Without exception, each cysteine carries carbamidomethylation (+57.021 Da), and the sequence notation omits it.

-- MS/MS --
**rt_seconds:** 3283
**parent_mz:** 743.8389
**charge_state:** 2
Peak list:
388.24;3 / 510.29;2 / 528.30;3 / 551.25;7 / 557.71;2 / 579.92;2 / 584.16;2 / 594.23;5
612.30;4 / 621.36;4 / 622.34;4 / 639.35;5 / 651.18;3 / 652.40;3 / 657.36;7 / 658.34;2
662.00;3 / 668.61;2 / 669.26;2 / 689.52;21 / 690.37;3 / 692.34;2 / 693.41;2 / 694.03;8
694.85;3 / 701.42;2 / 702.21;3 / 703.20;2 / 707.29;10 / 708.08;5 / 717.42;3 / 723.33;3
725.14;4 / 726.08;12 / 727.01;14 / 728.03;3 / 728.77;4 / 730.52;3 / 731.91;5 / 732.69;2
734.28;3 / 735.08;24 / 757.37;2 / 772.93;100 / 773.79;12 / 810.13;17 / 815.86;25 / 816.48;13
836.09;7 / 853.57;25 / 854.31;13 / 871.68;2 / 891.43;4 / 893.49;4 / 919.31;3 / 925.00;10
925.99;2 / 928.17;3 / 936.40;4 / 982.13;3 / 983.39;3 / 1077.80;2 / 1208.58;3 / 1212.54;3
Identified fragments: 388.24 is y3, 551.25 is y4, 622.34 is y5, 1208.58 is y10, 936.40 is b8, 1212.54 is b10, 734.28 is b6-H2O, 919.31 is b8-NH3
Putative IDs:
* DYDENDLAYLQK, 0.90
Mods: none
Elemental formula: C65H95N15O25
Theoretical neutral mass: 1485.6624 Da
Order not shown by the fragments: D1-Y2, D3-L7, Q11-K12

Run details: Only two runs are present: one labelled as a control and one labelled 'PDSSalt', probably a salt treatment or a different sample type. Protein digestion was performed with trypsin. How were the ions fragmented? By CID. Fragment masses are of low resolution, good to about 0.5 m/z.